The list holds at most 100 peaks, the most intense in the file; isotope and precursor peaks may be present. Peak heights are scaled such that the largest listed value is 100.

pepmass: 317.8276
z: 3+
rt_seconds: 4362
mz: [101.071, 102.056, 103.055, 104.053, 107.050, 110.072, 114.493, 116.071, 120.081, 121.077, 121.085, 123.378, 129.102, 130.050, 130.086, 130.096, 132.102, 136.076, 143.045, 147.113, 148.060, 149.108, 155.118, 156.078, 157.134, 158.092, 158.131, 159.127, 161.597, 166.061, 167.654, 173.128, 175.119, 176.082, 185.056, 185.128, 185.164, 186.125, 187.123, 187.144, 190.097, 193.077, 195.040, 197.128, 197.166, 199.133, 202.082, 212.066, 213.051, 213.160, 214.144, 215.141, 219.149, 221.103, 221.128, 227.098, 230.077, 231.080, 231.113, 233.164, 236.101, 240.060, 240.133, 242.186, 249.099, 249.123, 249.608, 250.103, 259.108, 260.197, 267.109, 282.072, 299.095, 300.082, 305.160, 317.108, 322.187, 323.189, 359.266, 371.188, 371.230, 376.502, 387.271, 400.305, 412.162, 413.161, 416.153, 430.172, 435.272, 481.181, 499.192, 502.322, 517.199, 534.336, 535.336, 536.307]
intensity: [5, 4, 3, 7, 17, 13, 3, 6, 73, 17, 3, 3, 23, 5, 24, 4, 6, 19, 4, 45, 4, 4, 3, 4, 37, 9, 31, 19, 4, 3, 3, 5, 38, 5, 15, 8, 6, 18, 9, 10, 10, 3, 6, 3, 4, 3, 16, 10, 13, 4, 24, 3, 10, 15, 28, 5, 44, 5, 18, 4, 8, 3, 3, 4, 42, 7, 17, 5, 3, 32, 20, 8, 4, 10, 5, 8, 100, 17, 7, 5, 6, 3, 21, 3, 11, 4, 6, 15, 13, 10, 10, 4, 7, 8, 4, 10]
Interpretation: EHYSLFR (0.98)
Formula: C44H62N12O12; Monoisotopic mass: 950.4610 Da; Mass error: -0.0 ppm; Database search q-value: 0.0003
Explained peaks: y2 322.187 | F immonium 120.081 | b2-H2O 249.099 | y1 175.119 | b2 267.109 | Y immonium 136.076 | y2 iso1 323.189 | b3 430.172 | y3 435.272 | H immonium 110.072 | b3-H2O 412.162 | b4-H2O 499.192 | y1-NH3 158.092 | b4 517.199 | b2-H2O iso1 250.103 | y2-NH3 305.160 | a1 102.056 | b3-H2O iso1 413.161 | y2 2+ 161.597 | b4 2+ 259.108 | F immonium iso1 121.085

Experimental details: Species sampled: Physcomitrium patens. Experimental condition: material: protonema; treatment: high light; time: 1 h; mixed genotypes: wild type background (plastid roGFP2 sensor line) and gr1 knockout. The protein sample was treated with trypsin for digestion. Fragment spectra were generated by HCD and measured on Q Exactive.